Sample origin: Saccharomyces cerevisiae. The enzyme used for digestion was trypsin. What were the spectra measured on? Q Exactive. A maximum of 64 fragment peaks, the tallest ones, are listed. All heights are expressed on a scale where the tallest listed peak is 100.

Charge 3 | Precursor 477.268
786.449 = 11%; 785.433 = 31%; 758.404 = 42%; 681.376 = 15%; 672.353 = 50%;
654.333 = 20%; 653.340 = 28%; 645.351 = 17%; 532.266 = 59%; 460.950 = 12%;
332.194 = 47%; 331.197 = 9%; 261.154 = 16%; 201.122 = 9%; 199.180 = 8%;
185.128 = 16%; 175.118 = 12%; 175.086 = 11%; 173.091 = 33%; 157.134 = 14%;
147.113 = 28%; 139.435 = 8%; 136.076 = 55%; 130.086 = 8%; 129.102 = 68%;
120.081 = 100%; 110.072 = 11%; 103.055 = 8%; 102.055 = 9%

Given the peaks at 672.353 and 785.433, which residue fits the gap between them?
The gap comes to 113.080. The residue that fits is leucine or isoleucine (L/I), residue mass 113.084.

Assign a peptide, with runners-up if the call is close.
1) KSVLEDIIAEANK (prob. 0.99)

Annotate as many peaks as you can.
- 147.113: y1
- 261.154: y2
- 332.194: y3
- 532.266: y5
- 645.351: y6
- 672.353: b6
- 785.433: b7
- 129.102: y1-H2O
- 130.086: y1-NH3
- 654.333: b6-H2O
- 102.055: Imm-E

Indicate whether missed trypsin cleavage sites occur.
Uncut after K1; total 1.

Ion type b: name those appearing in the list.
b6 and b7.